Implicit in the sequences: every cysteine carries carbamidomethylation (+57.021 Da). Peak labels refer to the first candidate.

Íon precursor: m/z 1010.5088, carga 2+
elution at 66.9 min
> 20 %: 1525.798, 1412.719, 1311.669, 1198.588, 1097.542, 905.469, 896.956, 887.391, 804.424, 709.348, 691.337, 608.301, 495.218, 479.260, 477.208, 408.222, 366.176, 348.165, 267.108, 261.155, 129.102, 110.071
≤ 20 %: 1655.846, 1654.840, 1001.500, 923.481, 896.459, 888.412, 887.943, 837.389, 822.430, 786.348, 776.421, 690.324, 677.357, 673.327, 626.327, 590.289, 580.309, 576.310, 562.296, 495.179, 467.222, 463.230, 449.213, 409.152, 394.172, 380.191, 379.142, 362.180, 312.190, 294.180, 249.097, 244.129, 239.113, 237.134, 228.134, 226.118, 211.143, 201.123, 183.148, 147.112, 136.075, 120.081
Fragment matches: y1 +K at 147.112 | y2 +N at 261.155 | y3 +F at 408.222 | y4 +A at 479.260 | y5 +F at 626.327 | y9 at 1097.542 | y10 +T at 1198.588 | y11 +I at 1311.669 | y12 +T at 1412.719 | y13 +L at 1525.798 | y14 +E at 1654.840 | y15++ +H at 896.459 | b3 +EVH at 366.176 | b4 +E at 495.218 | b5 +L at 608.301 | b6 +T at 709.348 | b7 +I at 822.430 | b8 +T at 923.481 | y1-H2O at 129.102 | y2-NH3 at 244.129 | y15-NH3++ at 887.943 | b3-H2O at 348.165 | b4-H2O at 477.208 | b5-H2O at 590.289 | b6-H2O at 691.337 | b7-H2O at 804.424 | b8-H2O at 905.469 | a2 at 201.123 | a4 at 467.222 | a5 at 580.309 | prec-H2O++ at 1001.500 | internal-PI-CO at 183.148 | internal-PI at 211.143 | internal-VH at 237.134 | internal-HE-CO at 239.113 | internal-HE-H2O at 249.097 | internal-HE at 267.108 | internal-ITP-H2O at 294.180 | internal-ITP at 312.190 | internal-HEL-H2O at 362.180 | internal-CFA at 379.142 | internal-HEL at 380.191 | internal-TCF at 409.152 | internal-PITCFA at 690.324 | imm. H at 110.071 | imm. F at 120.081 | y15++ isotope at 896.956 | y14 isotope at 1655.846
Hits:
#1 EVHELTITPITCFAFNK | probable
Mods: only the fixed ones
Molecular formula: C92H142N22O27S
Measured neutral mass: 2019.003 Da

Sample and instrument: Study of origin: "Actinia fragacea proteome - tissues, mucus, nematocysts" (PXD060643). Origin (species): Actinia fragacea. Experimental condition: material: nematocysts; extract: SDT buffer protein extract, trypsin digest. Enzymatic digestion was performed using trypsin. Spectra were acquired on Q Exactive HF.